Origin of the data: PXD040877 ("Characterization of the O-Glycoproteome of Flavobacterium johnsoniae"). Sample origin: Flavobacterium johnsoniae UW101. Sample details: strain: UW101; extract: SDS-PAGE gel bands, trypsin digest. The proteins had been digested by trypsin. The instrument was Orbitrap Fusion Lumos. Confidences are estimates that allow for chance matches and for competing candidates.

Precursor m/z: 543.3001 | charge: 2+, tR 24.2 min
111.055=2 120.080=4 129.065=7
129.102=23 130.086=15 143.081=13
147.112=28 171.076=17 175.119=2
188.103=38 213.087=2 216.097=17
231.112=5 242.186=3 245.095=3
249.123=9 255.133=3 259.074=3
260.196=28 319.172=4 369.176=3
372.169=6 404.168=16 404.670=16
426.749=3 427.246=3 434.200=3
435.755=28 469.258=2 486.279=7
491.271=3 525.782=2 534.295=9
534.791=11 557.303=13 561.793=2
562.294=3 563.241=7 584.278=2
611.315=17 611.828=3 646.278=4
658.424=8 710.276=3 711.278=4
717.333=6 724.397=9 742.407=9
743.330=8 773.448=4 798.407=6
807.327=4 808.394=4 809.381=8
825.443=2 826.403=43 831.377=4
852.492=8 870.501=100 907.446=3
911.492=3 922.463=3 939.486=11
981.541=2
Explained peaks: 129.102 -> y1-H2O, 130.086 -> y1-NH3, 147.112 -> y1, 188.103 -> a2, 213.087 -> internal PD, 216.097 -> b2, 242.186 -> y2-H2O, 260.196 -> y2, 426.749 -> y7-H2O++, 427.246 -> y7-NH3++, 435.755 -> y7++, 486.279 -> y8++, 534.295 -> p-H2O++, 534.791 -> p-NH3++, 584.278 -> b5, 611.315 -> internal PDRLE, 658.424 -> y5, 724.397 -> internal PDRLEI, 773.448 -> y6, 798.407 -> a7, 808.394 -> b7-H2O, 809.381 -> b7-NH3, 826.403 -> b7, 852.492 -> y7-H2O, 870.501 -> y7, 911.492 -> a8, 922.463 -> b8-NH3, 939.486 -> b8
Match: NTPDRLEIK
Confidence: confident
Mods: none; Formula: C46H80N14O16; Mass error: -1.9 ppm; Bonds covered: 7 of 8; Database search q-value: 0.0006; Protein: Large ribosomal subunit protein bL33 (rpmG, A5F9Z0); Residues: 36-44; Precursor neutral mass: 1084.586 Da; Stretches of unproven order: L6-E7
Probable co-eluting peptide: EFPM[Oxidation]EDSGR, charge 2, m/z 542.22; its peaks: 175.119 -> y1, 319.172 -> y3, 434.200 -> y4, 563.241 -> y5, 710.276 -> y6, 807.327 -> y7